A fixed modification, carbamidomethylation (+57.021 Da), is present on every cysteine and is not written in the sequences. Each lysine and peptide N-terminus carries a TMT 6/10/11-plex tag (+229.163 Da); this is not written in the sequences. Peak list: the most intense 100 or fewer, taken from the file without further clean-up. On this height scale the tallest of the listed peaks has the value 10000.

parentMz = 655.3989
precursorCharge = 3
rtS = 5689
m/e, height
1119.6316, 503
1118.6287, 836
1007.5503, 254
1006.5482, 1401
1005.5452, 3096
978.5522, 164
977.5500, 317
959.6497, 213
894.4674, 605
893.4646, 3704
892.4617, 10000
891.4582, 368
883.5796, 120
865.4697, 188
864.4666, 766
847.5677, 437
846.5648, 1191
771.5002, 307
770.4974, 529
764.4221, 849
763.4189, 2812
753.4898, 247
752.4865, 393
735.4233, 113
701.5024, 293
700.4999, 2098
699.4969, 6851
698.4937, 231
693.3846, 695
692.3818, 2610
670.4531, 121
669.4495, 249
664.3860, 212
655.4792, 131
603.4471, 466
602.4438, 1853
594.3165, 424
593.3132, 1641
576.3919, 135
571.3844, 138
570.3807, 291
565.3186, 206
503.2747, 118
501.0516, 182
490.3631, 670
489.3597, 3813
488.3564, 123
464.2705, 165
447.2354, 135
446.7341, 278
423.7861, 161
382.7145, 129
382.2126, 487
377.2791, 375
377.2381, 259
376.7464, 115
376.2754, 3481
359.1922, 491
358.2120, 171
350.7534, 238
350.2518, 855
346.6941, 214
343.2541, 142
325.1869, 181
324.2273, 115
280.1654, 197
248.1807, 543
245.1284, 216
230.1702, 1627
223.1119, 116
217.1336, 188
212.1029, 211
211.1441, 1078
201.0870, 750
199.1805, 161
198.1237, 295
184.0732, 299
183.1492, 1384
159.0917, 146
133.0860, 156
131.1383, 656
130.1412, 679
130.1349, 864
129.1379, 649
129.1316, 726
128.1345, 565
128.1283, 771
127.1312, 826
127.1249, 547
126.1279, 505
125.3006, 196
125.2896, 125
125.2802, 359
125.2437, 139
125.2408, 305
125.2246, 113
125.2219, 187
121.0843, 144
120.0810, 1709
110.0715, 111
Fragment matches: 120.0810 (immonium F); 121.0843 (immonium F 13C); 126.1279 (reporter); 127.1249 (reporter); 127.1312 (reporter); 128.1283 (reporter); 128.1345 (reporter); 129.1316 (reporter); 129.1379 (reporter); 130.1349 (reporter); 130.1412 (reporter); 131.1383 (reporter); 183.1492 (int PL-CO); 201.0870 (int AE); 211.1441 (int PL); 217.1336 (int FP-CO); 230.1702 (intact tag); 245.1284 (int FP); 324.2273 (int PLI); 350.2518 (y4(2+)); 350.7534 (y4(2+) 13C); 358.2120 (int LFP); 376.2754 (y1); 377.2381 (b1); 377.2791 (y1 13C); 423.7861 (y5(2+)); 464.2705 (b2); 489.3597 (y2); 490.3631 (y2 13C); 565.3186 (a3); 593.3132 (b3); 594.3165 (b3 13C); 602.4438 (y3); 603.4471 (y3 13C); 664.3860 (a4); 692.3818 (b4); 693.3846 (b4 13C); 699.4969 (y4); 700.4999 (y4 13C); 701.5024 (y4 13C2); 735.4233 (a5); 763.4189 (b5); 764.4221 (b5 13C); 846.5648 (y5); 847.5677 (y5 13C); 864.4666 (a6); 865.4697 (a6 13C); 892.4617 (b6); 893.4646 (b6 13C); 894.4674 (b6 13C2); 959.6497 (y6); 977.5500 (a7); 978.5522 (a7 13C); 1005.5452 (b7); 1006.5482 (b7 13C); 1007.5503 (b7 13C2); 1118.6287 (b8); 1119.6316 (b8 13C)
Best match: FSEVAEILFPLIK (confidence 99%)
PTMs: only the fixed ones; Formula: C90[13C]8H156N16[15N]2O23; Monoisotopic mass: 1963.1800 Da; Matched intensity: 88%; Bond coverage: 12 of 12; From protein: Ecm29 proteasome adaptor and scaffold (ecpas, A0A8C4Z662); Organism: Gadus morhua; Neutral mass: 1963.175 Da

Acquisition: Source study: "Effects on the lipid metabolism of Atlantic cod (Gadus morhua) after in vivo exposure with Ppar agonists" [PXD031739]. Origin (species): Gadus morhua. The proteins had been digested by trypsin. The mass spectrometer used was Q Exactive, with HCD as the fragmentation method.